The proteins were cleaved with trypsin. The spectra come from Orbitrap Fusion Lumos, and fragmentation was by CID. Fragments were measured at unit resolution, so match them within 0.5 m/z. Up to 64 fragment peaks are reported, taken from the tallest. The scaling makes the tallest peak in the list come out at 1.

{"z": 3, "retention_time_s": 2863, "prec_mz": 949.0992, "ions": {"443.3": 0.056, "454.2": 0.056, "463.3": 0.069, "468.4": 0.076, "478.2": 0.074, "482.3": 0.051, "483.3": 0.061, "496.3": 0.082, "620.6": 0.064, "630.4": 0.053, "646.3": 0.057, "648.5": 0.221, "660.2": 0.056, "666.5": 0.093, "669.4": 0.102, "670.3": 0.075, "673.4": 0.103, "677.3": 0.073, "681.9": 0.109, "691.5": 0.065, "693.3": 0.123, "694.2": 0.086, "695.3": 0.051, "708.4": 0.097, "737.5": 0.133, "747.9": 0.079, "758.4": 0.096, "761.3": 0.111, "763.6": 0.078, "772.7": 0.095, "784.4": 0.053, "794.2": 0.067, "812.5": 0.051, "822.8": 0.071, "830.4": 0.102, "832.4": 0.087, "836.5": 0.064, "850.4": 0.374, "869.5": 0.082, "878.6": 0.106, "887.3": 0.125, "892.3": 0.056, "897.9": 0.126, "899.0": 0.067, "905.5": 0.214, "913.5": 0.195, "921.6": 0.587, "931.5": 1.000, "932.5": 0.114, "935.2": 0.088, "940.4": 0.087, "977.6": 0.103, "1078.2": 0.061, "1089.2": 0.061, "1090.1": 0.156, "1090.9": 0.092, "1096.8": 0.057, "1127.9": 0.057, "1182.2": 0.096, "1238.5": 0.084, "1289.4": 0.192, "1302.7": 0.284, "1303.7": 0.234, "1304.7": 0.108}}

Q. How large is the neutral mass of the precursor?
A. Result 2844.276 Da; calc: (m/z − 1.00728) × 3.

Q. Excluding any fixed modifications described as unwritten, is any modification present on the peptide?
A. Yes. To be listed: carbamidomethylation on C22.

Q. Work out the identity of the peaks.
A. y4 = 463.3, y6 +TE = 693.3, y7 +H = 830.4, y11 = 1302.7, y19++ = 1089.2, y20++ +W = 1182.2, y21++ +I = 1238.5, y22++ +T = 1289.4, b4 = 483.3, b5 +W = 669.4, b13++ = 772.7, b15++ +PD = 878.6, b19++ = 1127.9, b6-H2O = 708.4, b12-H2O++ = 681.9, b15-H2O++ = 869.5, y16++ or b16++ = 935.2, y8 or b8 = 977.6, y11 isotope = 1303.7

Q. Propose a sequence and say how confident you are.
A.
#1 HMTIWGNHSSTQYPDLFHTEVC(cam)GK | confident

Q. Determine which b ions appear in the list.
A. b4, b5, b13, b15 and b19.

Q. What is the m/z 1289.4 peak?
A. At m/z 1289.4: y22++, corresponding to the last 22 residues (TIWGNHSSTQYPDLFHTEVCGK), charge 2+.